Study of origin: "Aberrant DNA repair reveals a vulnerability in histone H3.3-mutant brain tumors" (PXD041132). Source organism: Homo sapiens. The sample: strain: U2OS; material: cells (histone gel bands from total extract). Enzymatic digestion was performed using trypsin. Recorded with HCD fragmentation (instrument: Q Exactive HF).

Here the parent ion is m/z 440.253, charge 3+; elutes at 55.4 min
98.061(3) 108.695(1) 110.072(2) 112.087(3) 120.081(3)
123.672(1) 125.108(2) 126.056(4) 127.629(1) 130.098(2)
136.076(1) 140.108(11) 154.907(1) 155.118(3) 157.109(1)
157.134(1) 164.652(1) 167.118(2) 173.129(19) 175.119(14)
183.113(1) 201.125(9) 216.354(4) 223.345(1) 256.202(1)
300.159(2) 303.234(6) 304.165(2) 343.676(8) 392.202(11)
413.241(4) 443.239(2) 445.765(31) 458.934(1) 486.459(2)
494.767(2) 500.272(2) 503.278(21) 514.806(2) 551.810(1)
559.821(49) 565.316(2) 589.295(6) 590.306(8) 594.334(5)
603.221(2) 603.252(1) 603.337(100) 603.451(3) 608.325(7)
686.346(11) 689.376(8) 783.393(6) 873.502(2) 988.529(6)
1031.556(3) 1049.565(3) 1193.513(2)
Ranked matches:
1. LSLDK(+56.03)VFRER, 0.90
Modifications: propionylation on K5 | Calculated monoisotopic mass: 1317.7405 Da | Bonds covered: 6 of 9 | Protein match: Stomatin-like protein 2, mitochondrial (STOML2, Q9UJZ1) | Protein's organism: Homo sapiens
Peak labels: 112.087 is imm(R-NH3) | 120.081 is imm(F) | 157.109 is y1-H2O | 173.129 is a2 | 175.119 is y1 | 183.113 is b2-H2O | 201.125 is b2 | 300.159 is DK(+56.03) internal | 304.165 is y2 | 413.241 is LDK(+56.03) internal | 443.239 is y3-NH3 | 445.765 is y6++ | 494.767 is y7-NH3++ | 500.272 is SLDK(+56.03) internal | 503.278 is y7++ | 559.821 is y8++ | 590.306 is y4-NH3 | 594.334 is y9-H2O++ | 603.337 is y9++ | 689.376 is y5-NH3 | 873.502 is y6-NH3 | 988.529 is y7-NH3